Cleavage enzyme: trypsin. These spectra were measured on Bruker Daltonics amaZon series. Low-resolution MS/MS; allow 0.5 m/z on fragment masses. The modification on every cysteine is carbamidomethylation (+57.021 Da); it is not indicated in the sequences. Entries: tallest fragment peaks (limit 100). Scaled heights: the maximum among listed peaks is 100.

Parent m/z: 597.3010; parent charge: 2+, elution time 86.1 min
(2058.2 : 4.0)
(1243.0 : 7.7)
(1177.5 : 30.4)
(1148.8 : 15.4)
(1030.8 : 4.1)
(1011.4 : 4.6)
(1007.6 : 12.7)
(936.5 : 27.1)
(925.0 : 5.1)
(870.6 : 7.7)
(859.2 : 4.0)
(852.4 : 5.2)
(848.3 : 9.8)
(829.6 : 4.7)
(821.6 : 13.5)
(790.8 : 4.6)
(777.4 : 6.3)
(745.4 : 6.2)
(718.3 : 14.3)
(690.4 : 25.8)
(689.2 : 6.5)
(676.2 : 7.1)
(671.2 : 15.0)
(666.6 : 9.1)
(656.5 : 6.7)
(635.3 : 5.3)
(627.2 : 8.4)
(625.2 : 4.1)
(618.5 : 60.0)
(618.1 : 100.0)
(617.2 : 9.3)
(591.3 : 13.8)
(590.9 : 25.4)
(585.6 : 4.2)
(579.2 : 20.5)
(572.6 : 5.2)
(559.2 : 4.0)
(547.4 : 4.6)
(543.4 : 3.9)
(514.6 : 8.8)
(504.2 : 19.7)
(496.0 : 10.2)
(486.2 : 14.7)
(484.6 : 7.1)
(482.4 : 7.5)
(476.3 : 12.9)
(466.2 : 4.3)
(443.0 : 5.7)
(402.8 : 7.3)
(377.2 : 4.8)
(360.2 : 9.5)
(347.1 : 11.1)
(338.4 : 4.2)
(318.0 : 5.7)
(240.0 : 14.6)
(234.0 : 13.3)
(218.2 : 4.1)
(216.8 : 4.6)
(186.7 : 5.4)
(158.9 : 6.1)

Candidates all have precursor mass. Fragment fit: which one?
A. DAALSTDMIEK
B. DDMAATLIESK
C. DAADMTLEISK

C (DAADMTLEISK).

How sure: 0.99
Assigned peaks: a2 (158.9) | y2 (234.0) | b3-H2O (240.0) | y3 (347.1) | y4 (476.3) | b5-H2O (486.2) | b5 (504.2) | y6 (690.4) | b7 (718.3) | y7 (821.6) | y8 (936.5) | y9 (1007.6)